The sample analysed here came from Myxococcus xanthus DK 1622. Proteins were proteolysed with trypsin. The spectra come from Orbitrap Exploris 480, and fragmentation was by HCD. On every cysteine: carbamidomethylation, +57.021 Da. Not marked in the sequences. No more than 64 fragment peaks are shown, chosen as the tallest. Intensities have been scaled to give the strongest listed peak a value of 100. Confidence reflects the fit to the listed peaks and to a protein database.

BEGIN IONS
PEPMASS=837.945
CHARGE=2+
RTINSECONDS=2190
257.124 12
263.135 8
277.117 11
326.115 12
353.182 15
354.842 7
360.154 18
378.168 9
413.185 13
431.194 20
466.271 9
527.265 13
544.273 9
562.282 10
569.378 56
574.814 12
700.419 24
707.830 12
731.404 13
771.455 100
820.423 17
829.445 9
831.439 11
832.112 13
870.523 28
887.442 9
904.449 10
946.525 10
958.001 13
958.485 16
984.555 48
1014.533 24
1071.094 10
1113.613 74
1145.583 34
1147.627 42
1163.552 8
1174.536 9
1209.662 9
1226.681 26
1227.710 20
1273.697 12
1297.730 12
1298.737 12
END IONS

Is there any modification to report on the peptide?
No modifications to list.

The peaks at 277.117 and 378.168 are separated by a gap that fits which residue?
Taking the difference yields 101.051, in agreement with threonine (T), residue mass 101.048.

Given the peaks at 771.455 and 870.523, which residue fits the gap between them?
Here the gap is 99.068, a match for valine (V) with its residue mass of 99.068.

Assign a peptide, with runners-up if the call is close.
EFTALENVAMPALIR
Confidence: 99%

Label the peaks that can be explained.
569.378 y5+
700.419 y6+ +M
771.455 y7+ +A
870.523 y8+ +V
984.555 y9+ +N
1113.613 y10+ +E
1226.681 y11+ +L
1297.730 y12+ +A
277.117 b2+ +EF
378.168 b3+ +T
562.282 b5+ +AL
904.449 b8+ +ENV
1209.662 y11-NH3+
360.154 b3-H2O+
431.194 b4-H2O+
544.273 b5-H2O+
829.445 prec-NH3++
1298.737 y12+ isotope